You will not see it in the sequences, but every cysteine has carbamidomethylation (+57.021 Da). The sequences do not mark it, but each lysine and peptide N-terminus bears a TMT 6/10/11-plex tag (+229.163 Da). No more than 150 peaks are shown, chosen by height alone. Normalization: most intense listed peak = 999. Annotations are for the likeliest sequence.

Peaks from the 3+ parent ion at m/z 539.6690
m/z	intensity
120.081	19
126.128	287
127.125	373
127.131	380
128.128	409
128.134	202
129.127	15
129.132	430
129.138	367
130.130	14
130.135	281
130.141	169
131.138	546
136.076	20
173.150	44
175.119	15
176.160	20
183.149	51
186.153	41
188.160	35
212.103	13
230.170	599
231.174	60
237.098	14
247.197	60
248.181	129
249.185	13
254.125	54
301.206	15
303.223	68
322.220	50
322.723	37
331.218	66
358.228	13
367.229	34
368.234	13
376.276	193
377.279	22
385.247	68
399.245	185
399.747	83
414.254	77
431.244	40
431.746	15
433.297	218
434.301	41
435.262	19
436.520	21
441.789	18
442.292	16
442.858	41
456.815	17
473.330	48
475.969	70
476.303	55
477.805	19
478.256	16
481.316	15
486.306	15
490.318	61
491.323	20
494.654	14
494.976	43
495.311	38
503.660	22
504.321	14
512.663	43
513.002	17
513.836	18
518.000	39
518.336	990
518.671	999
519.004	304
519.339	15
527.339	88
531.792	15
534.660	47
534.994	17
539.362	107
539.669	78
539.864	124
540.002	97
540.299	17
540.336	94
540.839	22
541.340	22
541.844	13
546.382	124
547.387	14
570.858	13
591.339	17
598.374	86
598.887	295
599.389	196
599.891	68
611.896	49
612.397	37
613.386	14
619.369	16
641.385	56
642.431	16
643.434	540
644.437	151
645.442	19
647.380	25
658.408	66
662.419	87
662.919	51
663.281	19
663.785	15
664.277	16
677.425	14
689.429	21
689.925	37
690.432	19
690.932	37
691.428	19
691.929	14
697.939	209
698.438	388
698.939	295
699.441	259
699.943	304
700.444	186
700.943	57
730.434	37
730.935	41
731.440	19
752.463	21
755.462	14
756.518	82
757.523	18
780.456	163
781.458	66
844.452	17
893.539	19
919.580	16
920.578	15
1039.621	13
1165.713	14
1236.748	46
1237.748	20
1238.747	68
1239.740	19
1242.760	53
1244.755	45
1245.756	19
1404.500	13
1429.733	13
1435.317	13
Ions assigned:
376.28	y1 +K
433.30	y2 +G
546.38	y3 +L
643.43	y4 +P
322.22	y4^2
756.52	y5 +I
456.82	y6^2 +R
513.84	y7^2 +N
331.22	b1 +T
478.26	b2 +M[+15.9949]
591.34	b3 +L
431.24	b5^2 +NR
414.25	b2-64
527.34	b3-64
641.39	b4-64
844.45	b5-17
303.22	a1
518.34	p-64^3
539.67	p^3
230.17	tag ion
126.13	reporter ion
127.13	reporter ion
127.13	reporter ion
128.13	reporter ion
128.13	reporter ion
129.13	reporter ion
129.13	reporter ion
129.14	reporter ion
130.13	reporter ion
130.14	reporter ion
130.14	reporter ion
131.14	reporter ion
231.17	tag ion isotope
322.72	y4^2 isotope
377.28	y1 isotope
431.75	b5^2 isotope
434.30	y2 isotope
518.67	p-64^3 isotope
519.00	p-64^3 2nd isotope
519.34	p-64^3 3rd isotope
540.00	p^3 isotope
540.34	p^3 2nd isotope
547.39	y3 isotope
644.44	y4 isotope
645.44	y4 2nd isotope
757.52	y5 isotope
Possible identities:
1. TM[+15.9949]LNRIPLGK (secure, 99%)
Mods: oxidation on M2
Formula: C66[13C]8H131N17[15N]2O18S
Theoretical neutral mass: 1615.9849 Da
Error: +0.1 ppm
Backbone bonds with an ion: 9 of 9
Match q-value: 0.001
Source protein: L-xylulose reductase (DCXR, Q7Z4W1)
Position in protein: 199-208
Protein's organism: Homo sapiens
Precursor neutral mass: 1615.985 Da
Order not fixed by the main ion series: none

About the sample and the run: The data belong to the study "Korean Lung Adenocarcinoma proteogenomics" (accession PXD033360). Organism: Homo sapiens. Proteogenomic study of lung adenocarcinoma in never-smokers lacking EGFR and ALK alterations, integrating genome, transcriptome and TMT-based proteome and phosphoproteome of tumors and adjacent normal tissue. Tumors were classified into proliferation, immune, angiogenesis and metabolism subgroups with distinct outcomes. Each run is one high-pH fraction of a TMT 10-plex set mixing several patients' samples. Experimental condition: material: lung tissue; clinical group: never-smoker lung adenocarcinoma without EGFR or ALK alteration; extract: tryptic peptides, high-pH reversed-phase fraction, global proteome; fraction: 22. The protease here was trypsin. MS instrument: Q Exactive | fragmentation: HCD.